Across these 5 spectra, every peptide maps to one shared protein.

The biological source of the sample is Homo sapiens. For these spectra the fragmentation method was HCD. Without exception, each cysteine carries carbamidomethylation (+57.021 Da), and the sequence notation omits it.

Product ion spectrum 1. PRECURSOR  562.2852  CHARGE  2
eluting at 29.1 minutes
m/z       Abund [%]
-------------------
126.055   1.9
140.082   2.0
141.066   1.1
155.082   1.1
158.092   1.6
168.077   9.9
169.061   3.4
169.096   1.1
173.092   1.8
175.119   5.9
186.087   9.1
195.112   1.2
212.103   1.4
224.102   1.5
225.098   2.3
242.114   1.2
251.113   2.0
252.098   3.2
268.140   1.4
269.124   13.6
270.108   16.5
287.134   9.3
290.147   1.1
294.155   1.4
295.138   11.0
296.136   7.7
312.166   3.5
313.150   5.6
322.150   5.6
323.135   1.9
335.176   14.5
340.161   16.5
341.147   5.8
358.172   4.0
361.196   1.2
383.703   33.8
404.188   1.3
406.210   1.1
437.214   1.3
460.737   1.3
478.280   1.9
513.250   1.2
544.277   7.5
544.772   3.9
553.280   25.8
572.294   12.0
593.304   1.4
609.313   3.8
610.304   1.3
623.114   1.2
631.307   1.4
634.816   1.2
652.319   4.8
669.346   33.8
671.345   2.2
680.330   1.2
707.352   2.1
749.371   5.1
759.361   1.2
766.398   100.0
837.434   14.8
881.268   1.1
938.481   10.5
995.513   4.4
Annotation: {"175.119": "y1 +R", "361.196": "y2 +W", "572.294": "y4 +PN", "669.346": "y5 +P", "335.176": "y5++", "766.398": "y6 +P", "383.703": "y6++", "837.434": "y7 +A", "938.481": "y8 +T", "995.513": "y9 +G", "186.087": "b2 +QG", "287.134": "b3 +T", "358.172": "b4 +A", "652.319": "y5-NH3", "749.371": "y6-NH3", "460.737": "y8-H2O++", "168.077": "b2-H2O", "169.061": "b2-NH3", "269.124": "b3-H2O", "270.108": "b3-NH3", "340.161": "b4-H2O", "341.147": "b4-NH3", "437.214": "b5-H2O", "158.092": "a2", "553.280": "p-H2O++", "155.082": "internal TA-H2O", "169.096": "internal AP", "173.092": "internal TA", "195.112": "internal PP", "212.103": "internal PN", "406.210": "internal PPPN"}
Candidates, best first: {"QGTAPPPNWR": "99%"}

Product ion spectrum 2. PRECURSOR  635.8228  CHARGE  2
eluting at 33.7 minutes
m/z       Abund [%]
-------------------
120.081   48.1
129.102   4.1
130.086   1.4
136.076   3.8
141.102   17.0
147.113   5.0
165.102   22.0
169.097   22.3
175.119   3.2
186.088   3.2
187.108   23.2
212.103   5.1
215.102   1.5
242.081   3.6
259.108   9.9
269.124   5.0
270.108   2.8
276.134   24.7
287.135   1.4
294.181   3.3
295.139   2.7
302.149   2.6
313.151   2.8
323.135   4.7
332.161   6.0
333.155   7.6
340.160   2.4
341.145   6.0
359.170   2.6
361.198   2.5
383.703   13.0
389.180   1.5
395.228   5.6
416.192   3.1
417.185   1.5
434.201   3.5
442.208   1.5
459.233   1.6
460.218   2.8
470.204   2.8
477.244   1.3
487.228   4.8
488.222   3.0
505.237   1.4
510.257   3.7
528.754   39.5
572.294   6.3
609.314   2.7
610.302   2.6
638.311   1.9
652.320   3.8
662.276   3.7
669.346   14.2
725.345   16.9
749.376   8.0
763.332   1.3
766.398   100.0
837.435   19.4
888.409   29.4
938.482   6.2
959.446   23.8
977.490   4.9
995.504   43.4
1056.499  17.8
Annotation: {"175.119": "y1 +R", "361.198": "y2 +W", "572.294": "y4 +PN", "669.346": "y5 +P", "766.398": "y6 +P", "383.703": "y6++", "837.435": "y7 +A", "938.482": "y8 +T", "995.504": "y9 +G", "276.134": "b2 +FQ", "333.155": "b3 +G", "434.201": "b4 +T", "505.237": "b5 +A", "652.320": "y5-NH3", "749.376": "y6-NH3", "977.490": "y9-H2O", "259.108": "b2-NH3", "416.192": "b4-H2O", "487.228": "b5-H2O", "477.244": "a5", "141.102": "internal AP-CO", "169.097": "internal AP", "186.088": "internal QG", "212.103": "internal PN", "269.124": "internal QGT-H2O", "287.135": "internal QGT", "120.081": "imm F"}
Candidates, best first: {"FQGTAPPPNWR": "99%"}

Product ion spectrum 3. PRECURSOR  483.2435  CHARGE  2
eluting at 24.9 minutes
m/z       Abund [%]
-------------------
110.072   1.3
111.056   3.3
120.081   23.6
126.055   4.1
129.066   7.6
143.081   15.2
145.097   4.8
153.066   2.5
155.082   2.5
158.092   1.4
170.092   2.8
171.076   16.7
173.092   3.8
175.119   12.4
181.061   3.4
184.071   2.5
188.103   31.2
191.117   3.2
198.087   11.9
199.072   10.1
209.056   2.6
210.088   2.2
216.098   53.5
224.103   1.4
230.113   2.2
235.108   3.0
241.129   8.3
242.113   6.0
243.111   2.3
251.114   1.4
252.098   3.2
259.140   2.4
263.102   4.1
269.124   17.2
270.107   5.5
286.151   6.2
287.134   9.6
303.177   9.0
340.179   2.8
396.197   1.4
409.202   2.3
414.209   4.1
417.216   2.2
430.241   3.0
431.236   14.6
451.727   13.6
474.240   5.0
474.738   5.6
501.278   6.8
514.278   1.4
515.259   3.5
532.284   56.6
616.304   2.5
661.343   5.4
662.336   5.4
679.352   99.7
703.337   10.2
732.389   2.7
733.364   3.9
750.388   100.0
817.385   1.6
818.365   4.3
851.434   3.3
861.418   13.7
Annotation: {"175.119": "y1 +R", "303.177": "y2 +Q", "431.236": "y3 +Q", "532.284": "y4 +T", "679.352": "y5 +F", "340.179": "y5++", "750.388": "y6 +A", "851.434": "y7 +T", "216.098": "b2 +NT", "287.134": "b3 +A", "158.092": "y1-NH3", "286.151": "y2-NH3", "414.209": "y3-NH3", "514.278": "y4-H2O", "515.259": "y4-NH3", "661.343": "y5-H2O", "733.364": "y6-NH3", "417.216": "y7-H2O++", "198.087": "b2-H2O", "199.072": "b2-NH3", "269.124": "b3-H2O", "270.107": "b3-NH3", "188.103": "a2", "259.140": "a3", "474.240": "p-H2O++", "145.097": "internal TA-CO", "155.082": "internal TA-H2O", "173.092": "internal TA", "230.113": "internal TQ", "120.081": "imm F", "474.738": "p-H2O++ 13C"}
Candidates, best first: {"NTAFTQQR": "99%"}

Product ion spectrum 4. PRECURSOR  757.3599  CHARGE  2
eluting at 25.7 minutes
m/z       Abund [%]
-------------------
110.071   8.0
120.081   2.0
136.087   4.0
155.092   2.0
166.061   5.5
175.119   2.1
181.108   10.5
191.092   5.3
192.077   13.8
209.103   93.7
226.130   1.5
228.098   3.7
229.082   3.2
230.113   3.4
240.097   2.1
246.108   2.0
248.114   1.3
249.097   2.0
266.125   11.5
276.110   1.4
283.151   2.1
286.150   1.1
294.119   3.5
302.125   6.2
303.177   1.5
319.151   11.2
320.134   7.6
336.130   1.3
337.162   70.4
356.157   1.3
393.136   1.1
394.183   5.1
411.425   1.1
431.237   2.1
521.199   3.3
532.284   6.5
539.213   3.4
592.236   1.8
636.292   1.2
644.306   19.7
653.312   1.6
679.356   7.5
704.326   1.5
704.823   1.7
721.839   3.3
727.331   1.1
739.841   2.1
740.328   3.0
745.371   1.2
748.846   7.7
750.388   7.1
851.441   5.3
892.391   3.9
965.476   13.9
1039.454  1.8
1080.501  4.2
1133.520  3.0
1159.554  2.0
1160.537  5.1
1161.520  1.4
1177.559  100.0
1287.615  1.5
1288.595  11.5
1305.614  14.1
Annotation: {"175.119": "y1 +R", "303.177": "y2 +Q", "431.237": "y3 +Q", "532.284": "y4 +T", "679.356": "y5 +F", "750.388": "y6 +A", "851.441": "y7 +T", "965.476": "y8 +N", "1080.501": "y9 +D", "1177.559": "y10 +P", "1305.614": "y11 +Q", "653.312": "y11++", "721.839": "y12++ +H", "209.103": "b2 +AH", "337.162": "b3 +Q", "286.150": "y2-NH3", "1159.554": "y10-H2O", "1160.537": "y10-NH3", "1287.615": "y11-H2O", "1288.595": "y11-NH3", "644.306": "y11-H2O++", "191.092": "b2-H2O", "319.151": "b3-H2O", "320.134": "b3-NH3", "181.108": "a2", "748.846": "p-NH3++", "230.113": "internal TQ", "266.125": "internal HQ", "110.071": "imm H", "120.081": "imm F"}
Candidates, best first: {"AHQPDNTAFTQQR": "99%"}

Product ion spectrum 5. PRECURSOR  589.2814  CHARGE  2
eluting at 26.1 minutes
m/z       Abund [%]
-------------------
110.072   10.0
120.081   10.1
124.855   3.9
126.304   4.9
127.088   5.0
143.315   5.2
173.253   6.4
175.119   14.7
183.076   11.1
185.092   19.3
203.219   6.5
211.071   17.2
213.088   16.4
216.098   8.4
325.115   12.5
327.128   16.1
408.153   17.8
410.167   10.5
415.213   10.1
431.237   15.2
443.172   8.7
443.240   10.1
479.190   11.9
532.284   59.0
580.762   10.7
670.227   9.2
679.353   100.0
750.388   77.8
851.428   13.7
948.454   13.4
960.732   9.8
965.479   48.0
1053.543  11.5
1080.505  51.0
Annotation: {"175.119": "y1 +R", "431.237": "y3 +QQ", "532.284": "y4 +T", "679.353": "y5 +F", "750.388": "y6 +A", "851.428": "y7 +T", "965.479": "y8 +N", "1080.505": "y9 +D", "213.088": "b2 +PD", "327.128": "b3 +N", "948.454": "y8-NH3", "410.167": "b4-H2O", "185.092": "a2", "216.098": "internal NT", "120.081": "imm F"}
Candidates, best first: {"PDNTAFTQQR": "99%"}

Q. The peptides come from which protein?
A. Cell cycle control protein 50B (TMEM30B, Q3MIR4).

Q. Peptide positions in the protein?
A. AHQPDNTAFTQQR (10-22), PDNTAFTQQR (13-22), NTAFTQQR (15-22), FQGTAPPPNWR (220-230), QGTAPPPNWR (221-230).

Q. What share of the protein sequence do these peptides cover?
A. The peptides include 24 of the 351 residues of the protein (7%).